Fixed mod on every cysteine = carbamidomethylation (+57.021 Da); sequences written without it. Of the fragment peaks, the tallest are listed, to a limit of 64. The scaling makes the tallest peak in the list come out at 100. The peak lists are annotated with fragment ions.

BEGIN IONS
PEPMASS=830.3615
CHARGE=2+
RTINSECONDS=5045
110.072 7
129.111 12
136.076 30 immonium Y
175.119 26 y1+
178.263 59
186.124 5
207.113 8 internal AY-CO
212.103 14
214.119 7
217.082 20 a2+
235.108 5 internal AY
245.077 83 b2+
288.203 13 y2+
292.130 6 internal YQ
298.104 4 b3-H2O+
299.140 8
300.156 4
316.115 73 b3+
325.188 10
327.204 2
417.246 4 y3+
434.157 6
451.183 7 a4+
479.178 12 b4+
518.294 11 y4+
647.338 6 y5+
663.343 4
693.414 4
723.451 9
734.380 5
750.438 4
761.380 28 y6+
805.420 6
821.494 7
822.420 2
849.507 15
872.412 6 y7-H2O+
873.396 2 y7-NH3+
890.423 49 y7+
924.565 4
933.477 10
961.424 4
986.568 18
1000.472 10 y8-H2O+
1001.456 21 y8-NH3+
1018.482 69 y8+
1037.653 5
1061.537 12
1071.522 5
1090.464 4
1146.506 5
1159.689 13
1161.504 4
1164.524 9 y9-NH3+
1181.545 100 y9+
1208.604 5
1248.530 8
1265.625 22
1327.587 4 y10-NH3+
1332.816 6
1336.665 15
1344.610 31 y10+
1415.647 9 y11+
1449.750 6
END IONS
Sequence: DEAYYQENETELR
Match probability: 0.99
Mass error: +1.5 ppm
Share of listed intensity explained: 66%
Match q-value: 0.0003
Protein's organism: Rhizobium etli
Measured neutral mass: 1658.708 Da
Residues the ladder does not order: D1-E2

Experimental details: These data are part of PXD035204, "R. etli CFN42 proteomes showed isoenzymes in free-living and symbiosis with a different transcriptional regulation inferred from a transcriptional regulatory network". The sample material stems from Rhizobium etli CFN 42. Conditions of this sample: strain: CFN42; material: free-living cells; setting: free-living culture; time: 6 h growth; medium: minimal medium with ammonium chloride and succinate. Protease: trypsin. Instrument and fragmentation method: LTQ, HCD.